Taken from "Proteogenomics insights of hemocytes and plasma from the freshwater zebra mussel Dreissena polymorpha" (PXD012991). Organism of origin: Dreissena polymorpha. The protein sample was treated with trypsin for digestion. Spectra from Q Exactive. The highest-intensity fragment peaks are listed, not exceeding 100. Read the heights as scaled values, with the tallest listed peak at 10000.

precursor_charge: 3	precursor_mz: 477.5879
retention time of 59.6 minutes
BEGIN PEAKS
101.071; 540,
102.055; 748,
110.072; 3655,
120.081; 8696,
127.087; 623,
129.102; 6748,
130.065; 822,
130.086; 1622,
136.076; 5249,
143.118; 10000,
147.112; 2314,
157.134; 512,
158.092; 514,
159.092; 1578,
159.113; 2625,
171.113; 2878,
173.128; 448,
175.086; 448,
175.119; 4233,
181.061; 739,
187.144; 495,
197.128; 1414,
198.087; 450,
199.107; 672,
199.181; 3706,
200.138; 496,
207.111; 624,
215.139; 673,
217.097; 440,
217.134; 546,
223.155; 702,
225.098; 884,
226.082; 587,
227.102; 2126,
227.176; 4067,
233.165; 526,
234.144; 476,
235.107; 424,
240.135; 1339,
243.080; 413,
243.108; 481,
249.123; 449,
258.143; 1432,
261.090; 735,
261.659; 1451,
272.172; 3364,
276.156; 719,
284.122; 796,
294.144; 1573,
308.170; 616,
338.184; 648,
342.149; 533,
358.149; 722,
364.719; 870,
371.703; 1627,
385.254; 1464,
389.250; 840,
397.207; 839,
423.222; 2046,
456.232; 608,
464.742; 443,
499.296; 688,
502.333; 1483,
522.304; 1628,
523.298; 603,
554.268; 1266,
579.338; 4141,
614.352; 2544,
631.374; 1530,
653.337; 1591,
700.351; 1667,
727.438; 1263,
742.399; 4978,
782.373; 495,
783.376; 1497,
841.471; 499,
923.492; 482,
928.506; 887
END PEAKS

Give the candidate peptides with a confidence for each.
#1 QNLFSVYGHIPR [firm, 99%]

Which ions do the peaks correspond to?
a1 (101.071) | immonium H (110.072) | immonium F (120.081) | immonium Y (136.076) | y1-NH3 (158.092) | y1 (175.119) | b2-H2O (225.098) | b2-NH3 (226.082) | b2 (243.108) | y4^2 (261.659) | y2 (272.172) | int(GHI) (308.170) | b3-H2O (338.184) | int(YGH) (358.149) | y6^2 (371.703) | y3 (385.254) | y8-NH3^2 (456.232) | y5 (579.338) | y6 (742.399) | y7 (841.471) | y8 (928.506)